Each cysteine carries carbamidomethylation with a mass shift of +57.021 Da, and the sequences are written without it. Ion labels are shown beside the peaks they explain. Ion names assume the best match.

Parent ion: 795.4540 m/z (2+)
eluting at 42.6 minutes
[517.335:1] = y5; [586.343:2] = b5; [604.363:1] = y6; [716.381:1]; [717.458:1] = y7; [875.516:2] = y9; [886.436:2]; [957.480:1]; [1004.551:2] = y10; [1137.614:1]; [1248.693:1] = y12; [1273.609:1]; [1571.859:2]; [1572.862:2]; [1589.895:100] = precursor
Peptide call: KVNLMESALSGSILK
Posterior probability: 90%
Molecular formula: C69H124N18O22S
Monoisotopic mass: 1588.8858 Da
Precursor mass error: +4.8 ppm
Share of listed intensity explained: 92%
Order not shown by the fragments: K1-N3, L4-M5, S7-A8, G11-K15

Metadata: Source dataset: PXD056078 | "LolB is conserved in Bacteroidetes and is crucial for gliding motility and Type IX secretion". Biological source: Flavobacterium johnsoniae. Digestion protease: trypsin. Spectra were acquired on timsTOF Pro.